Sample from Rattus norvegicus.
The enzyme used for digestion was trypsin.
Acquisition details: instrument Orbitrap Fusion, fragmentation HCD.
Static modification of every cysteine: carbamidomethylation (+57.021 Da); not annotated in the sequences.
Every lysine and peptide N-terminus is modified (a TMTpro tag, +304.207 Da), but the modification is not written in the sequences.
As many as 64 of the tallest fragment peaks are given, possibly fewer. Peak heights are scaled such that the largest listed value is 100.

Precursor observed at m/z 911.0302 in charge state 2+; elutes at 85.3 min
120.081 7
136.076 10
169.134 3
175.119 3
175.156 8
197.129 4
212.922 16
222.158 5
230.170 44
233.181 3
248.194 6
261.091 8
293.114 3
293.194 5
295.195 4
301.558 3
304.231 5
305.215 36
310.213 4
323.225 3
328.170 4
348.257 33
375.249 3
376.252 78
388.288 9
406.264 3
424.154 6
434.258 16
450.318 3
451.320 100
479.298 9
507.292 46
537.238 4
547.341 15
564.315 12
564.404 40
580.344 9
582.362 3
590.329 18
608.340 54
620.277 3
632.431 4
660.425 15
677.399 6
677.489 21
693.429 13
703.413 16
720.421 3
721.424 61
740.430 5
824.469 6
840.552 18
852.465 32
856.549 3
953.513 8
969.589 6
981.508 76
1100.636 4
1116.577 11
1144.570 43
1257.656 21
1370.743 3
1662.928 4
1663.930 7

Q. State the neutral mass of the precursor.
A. 1820.046 Da, obtained as 2 × (m/z − 1.00728).

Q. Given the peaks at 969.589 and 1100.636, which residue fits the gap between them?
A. Here the gap is 131.047, a match for methionine (M) with its residue mass of 131.040.

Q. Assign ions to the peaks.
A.
y1 451.32
y2 564.40
y3 677.49
y4 840.55
y5 969.59
y6 1100.64
b1 376.25
b2 507.29
b3 608.34
b4 721.42
b5 852.47
b6 981.51
b7 1144.57
b8 1257.66
b9 1370.74
b3-H2O 590.33
b4-H2O 703.41
a1 348.26
a2 479.30
a3 580.34
a4 693.43
a5 824.47
a6 953.51
a7 1116.58
internal ME 261.09
internal EY 293.11
internal MEY 424.15
internal LMEY 537.24
immonium Y 136.08
tag ion 305.22

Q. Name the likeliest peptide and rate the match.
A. AMTLMEYLIK, 99%

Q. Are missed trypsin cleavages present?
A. Missed cleavages: none.

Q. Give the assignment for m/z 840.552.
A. The ion at m/z 840.552 is y4, corresponding to the last 4 residues (YLIK), charge 1+.

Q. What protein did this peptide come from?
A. Epsin-1 (Epn1, O88339), residues 77 to 86.